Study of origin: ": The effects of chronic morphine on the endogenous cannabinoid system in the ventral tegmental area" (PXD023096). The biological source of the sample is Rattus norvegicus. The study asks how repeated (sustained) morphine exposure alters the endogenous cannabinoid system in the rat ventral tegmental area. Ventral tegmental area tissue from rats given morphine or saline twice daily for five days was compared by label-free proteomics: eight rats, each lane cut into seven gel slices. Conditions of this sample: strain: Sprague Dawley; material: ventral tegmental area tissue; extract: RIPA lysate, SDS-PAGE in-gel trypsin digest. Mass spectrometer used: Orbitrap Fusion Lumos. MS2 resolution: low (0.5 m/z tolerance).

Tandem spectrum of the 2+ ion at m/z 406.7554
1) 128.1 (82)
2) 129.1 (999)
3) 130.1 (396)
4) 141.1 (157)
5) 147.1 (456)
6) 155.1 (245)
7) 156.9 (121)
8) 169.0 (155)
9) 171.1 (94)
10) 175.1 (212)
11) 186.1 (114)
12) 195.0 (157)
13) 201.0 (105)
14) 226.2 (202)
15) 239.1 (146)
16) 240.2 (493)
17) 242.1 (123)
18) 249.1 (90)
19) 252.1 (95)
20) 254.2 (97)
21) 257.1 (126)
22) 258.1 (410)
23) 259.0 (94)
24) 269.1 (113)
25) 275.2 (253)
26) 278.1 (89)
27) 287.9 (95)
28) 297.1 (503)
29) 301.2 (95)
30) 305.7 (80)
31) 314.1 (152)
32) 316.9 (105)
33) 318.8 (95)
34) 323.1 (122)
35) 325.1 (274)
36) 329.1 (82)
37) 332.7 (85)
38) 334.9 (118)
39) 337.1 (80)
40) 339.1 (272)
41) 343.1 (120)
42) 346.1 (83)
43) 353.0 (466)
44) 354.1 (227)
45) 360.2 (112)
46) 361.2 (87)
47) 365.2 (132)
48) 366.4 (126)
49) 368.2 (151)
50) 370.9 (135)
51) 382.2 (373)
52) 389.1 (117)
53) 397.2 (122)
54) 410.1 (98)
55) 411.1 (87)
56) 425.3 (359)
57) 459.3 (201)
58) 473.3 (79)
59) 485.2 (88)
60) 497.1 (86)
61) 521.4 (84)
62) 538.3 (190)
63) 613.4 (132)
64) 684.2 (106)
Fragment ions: 147.1 y1 +K, 275.2 y2 +K, 346.1 y3 +A, 339.1 b3 +K(ac)PA, 538.3 b6 +GAA, 129.1 y1-H2O, 240.2 a2
Leading candidate: K(ac)PAGAAKK (likely); alternatively (ac)-KPAGAAKK (long shot); alternatively KPAGAAK(ac)K (long shot)
Observed mass: 811.496 Da